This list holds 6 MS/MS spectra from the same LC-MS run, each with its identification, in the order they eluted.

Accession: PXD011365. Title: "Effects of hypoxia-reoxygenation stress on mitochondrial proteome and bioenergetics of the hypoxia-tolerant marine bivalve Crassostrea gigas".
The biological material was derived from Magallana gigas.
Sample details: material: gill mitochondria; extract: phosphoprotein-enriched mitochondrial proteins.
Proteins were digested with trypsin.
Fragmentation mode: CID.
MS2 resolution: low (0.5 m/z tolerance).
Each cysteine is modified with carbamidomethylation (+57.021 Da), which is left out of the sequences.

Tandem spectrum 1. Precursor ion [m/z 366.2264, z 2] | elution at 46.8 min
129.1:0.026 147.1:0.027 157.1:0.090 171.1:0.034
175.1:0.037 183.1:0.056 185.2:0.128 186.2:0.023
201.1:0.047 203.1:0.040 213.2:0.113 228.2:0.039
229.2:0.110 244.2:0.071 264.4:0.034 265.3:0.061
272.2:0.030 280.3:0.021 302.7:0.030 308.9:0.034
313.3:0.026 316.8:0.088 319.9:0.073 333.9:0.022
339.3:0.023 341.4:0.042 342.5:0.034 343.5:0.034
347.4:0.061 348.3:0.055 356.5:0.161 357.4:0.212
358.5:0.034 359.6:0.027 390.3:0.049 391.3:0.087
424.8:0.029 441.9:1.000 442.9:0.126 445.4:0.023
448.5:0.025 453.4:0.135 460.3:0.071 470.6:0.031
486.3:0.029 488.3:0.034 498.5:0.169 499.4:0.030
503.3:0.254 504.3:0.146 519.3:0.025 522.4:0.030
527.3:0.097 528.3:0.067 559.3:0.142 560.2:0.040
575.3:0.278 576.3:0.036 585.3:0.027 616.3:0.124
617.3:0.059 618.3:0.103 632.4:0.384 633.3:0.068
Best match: VGAIFPK, probability 99%
Matched intensity: 28%
Fragment matches: y6 632.4, y5 575.3, p-18^2 357.4, y4 504.3, b2 157.1, y6^2 316.8, y3 391.3, y2 244.2, y6+i 633.3, b3 228.2, y5+i 576.3, b5 488.3, b6 585.3, y1 147.1

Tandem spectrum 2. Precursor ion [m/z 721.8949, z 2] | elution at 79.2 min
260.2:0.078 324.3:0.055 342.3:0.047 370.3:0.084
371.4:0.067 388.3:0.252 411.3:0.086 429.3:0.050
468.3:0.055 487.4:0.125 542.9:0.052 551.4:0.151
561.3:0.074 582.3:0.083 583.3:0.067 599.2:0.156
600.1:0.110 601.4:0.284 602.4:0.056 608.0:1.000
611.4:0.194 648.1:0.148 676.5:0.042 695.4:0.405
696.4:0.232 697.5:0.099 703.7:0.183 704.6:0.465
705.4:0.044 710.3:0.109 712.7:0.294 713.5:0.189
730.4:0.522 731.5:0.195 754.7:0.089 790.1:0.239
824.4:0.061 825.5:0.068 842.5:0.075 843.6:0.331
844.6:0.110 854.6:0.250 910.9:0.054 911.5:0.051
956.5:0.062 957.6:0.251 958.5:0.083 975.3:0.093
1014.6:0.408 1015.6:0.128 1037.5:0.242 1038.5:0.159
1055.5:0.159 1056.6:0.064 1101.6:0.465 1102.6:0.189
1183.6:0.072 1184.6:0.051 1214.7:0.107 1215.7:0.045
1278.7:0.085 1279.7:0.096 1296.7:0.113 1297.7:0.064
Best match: EVLSGNIENVQIK, probability 99%
Matched intensity: 69%
Fragment matches: y11^2 608.0, y6 730.4, y10 1101.6, y9 1014.6, b7-18 695.4, y7 843.6, p-18^2 712.7, y5 601.4, y3 388.3, y8 957.6, b10-18 1037.5, y6+i 731.5, y10+i 1102.6, b10 1055.5, y10^2 551.4, y9+i 1015.6, y4 487.4, b12 1296.7, y7+i 844.6, y11 1214.7, b12-17 1279.7, b4-18 411.3, b12-18 1278.7, y3-18 370.3, b6-18 582.3, y8+i 958.5, y2 260.2, b8 842.5, b11 1183.6, b10+i 1056.6, b12+i 1297.7, b9 956.5, b8-18 824.4, y5+i 602.4, b5-18 468.3, b3-18 324.3, b11+i 1184.6, b4 429.3, b3 342.3, y11+i 1215.7

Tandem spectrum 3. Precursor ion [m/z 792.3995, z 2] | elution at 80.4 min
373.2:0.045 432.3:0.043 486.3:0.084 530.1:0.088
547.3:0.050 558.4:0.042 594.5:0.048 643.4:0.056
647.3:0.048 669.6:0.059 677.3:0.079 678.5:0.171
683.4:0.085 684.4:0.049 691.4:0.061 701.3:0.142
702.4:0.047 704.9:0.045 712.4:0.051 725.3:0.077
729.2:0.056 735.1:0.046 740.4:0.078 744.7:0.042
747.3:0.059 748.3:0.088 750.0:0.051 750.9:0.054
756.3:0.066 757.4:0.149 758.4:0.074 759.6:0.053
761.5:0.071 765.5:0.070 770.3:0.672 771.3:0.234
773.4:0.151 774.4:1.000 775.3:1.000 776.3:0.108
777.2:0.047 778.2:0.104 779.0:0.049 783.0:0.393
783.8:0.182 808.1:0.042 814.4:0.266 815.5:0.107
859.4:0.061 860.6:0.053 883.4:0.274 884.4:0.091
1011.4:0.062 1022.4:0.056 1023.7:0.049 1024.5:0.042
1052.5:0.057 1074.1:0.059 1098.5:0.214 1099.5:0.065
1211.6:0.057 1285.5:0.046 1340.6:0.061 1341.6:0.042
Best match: ASDVLSQLPDEGGAPK, probability 90%
Matched intensity: 37%
Fragment matches: y8 770.3, p-18^2 783.0, y9 883.4, b8 814.4, y8+i 771.3, y11 1098.5, b7 701.3, b8+i 815.5, y9+i 884.4, b7-18 683.4, b5 486.3, y11+i 1099.5, y10 1011.4, b14 1340.6, y12 1211.6, b7+i 702.4, b4 373.2, b14+i 1341.6, y6 558.4

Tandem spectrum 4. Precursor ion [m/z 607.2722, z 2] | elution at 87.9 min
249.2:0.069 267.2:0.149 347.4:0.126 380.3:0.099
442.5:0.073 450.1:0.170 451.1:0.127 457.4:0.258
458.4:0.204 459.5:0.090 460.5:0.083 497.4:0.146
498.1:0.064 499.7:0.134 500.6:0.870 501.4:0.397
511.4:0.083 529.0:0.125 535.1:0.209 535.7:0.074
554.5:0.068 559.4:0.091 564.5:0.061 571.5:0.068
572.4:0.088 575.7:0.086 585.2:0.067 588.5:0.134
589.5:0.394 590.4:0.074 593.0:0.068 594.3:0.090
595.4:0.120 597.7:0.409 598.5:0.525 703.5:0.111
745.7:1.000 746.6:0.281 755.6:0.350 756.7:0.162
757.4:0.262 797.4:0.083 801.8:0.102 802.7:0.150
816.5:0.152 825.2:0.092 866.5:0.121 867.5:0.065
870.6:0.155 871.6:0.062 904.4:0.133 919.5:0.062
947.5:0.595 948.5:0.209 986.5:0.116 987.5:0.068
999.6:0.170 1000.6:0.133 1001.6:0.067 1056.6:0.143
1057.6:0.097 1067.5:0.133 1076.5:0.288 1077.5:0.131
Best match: HEMLMDFYK, probability 99%
Matched intensity: 29%
Fragment matches: y7 947.5, p-18^2 598.5, y8 1076.5, b6 757.4, y3 457.4, y7+i 948.5, y6 816.5, b2 267.2, b7 904.4, b8 1067.5, y8+i 1077.5, y5 703.5, b3-18 380.3, y4 572.4, b4 511.4, b2-18 249.2, y4-18 554.5

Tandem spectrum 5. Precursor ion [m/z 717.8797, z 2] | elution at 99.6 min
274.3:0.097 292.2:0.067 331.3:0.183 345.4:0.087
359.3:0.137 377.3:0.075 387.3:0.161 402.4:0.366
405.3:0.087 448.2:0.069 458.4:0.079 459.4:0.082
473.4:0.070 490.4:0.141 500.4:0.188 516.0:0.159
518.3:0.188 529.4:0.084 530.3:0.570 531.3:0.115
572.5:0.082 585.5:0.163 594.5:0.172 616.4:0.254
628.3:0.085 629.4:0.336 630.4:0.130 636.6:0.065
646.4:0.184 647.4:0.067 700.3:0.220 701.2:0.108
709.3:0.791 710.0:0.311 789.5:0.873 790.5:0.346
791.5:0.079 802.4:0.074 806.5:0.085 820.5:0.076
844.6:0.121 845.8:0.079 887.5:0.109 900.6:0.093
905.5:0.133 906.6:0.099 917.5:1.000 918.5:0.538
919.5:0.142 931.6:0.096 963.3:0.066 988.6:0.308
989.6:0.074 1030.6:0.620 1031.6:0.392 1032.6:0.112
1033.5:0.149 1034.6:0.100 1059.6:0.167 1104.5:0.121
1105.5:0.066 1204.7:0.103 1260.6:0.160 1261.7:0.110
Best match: FGSILQCVQAGVR, probability 99%
Matched intensity: 72%
Fragment matches: y8 917.5, y7 789.5, p-18^2 709.3, y9 1030.6, y5 530.3, y8+i 918.5, y9+i 1031.6, y4 402.4, y7+i 790.5, y6 629.4, b5 518.3, b5-18 500.4, b6 646.4, y3 331.3, b4-18 387.3, b12 1260.6, y9^2 516.0, b9 1033.5, a5 490.4, b8 905.5, y6+i 630.4, b10 1104.5, y5+i 531.3, b12+i 1261.7, b8-18 887.5, b9+i 1034.6, y2 274.3, b4 405.3, b6-18 628.3, b7 806.5, y8^2 459.4, y10^2 572.5, a4 377.3, b6+i 647.4, b3 292.2, b10+i 1105.5

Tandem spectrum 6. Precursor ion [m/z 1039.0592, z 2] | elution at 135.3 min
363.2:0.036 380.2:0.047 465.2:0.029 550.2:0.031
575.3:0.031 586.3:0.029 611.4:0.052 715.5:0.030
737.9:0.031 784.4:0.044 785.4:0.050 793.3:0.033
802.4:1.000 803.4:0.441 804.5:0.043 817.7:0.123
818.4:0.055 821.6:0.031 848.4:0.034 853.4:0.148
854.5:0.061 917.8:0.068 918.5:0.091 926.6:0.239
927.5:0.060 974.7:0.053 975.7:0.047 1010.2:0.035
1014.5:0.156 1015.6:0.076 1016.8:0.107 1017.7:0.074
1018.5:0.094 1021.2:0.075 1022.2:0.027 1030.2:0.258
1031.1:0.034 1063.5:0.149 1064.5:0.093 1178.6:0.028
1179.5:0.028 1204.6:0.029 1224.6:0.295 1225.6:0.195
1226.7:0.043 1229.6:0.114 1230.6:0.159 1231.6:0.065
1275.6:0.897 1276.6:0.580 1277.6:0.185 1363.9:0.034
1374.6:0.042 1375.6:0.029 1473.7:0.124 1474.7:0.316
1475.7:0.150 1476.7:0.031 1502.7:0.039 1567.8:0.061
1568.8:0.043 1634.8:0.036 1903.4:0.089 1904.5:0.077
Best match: (pyro)-QNPGIGFRPIPDVQSTLVR, probability 99%
Matched intensity: 69%
Fragment matches: y7 802.4, b12 1275.6, b12+i 1276.6, y7+i 803.4, a14 1474.7, y11 1224.6, p-18^2 1030.2, y17^2 926.6, y11+i 1225.6, y9 1014.5, b10 1063.5, b8 853.4, b10+i 1064.5, y9+i 1015.6, y14-17 1567.8, b8+i 854.5, y7-17 785.4, b4 380.2, y7-18 784.4, y14-17+i 1568.8, b13 1374.6, b14 1502.7, b4-17 363.2, y12-17 1363.9, b6 550.2, y5 575.3, b13+i 1375.6, a5 465.2